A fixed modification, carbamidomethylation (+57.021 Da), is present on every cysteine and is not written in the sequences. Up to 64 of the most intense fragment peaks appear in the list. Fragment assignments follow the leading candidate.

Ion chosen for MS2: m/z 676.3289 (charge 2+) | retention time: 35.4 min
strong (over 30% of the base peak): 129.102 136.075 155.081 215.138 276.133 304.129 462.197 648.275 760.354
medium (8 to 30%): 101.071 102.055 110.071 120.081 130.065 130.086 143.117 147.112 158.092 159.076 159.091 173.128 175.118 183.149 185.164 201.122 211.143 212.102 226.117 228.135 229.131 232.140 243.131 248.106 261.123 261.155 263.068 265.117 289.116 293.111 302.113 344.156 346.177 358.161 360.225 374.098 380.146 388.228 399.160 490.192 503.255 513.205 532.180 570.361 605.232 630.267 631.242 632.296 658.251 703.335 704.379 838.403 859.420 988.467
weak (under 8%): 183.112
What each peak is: 175.118 -> y1, 232.140 -> y2, 388.228 -> y4, 503.255 -> y5, 632.296 -> y6, 703.335 -> y7, 760.354 -> y8, 859.420 -> y9, 988.467 -> y10, 201.122 -> b2, 158.092 -> y1-NH3, 183.112 -> b2-H2O, 346.177 -> b3-H2O, 173.128 -> a2, 228.135 -> int. VGA, 380.146 -> int. SYE, 102.055 -> immonium E, 136.075 -> immonium Y
Shortlist:
1) LSYEVGAEDGVGR (confidence 99%)
Modifications: none | Molecular formula: C57H90N16O22 | Monoisotopic mass: 1350.6416 Da | Explained intensity: 27% | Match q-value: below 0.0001 | Protein match: Uncharacterized protein (PTTT1_LOCUS11631, A0A8J9SHK6) | Residues: 109-121 | Taxon: Phaeodactylum tricornutum | Observed mass: 1350.643 Da

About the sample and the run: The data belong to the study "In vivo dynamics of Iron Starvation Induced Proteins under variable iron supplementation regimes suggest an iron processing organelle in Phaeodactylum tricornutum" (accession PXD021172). The sample analysed here came from Phaeodactylum tricornutum. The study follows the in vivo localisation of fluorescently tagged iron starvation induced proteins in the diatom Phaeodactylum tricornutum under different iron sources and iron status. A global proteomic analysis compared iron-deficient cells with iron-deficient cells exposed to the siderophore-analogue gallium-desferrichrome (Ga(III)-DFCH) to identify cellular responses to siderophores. Conditions of this sample: material: cells. Digestion enzyme: trypsin. Measured on Q Exactive Plus.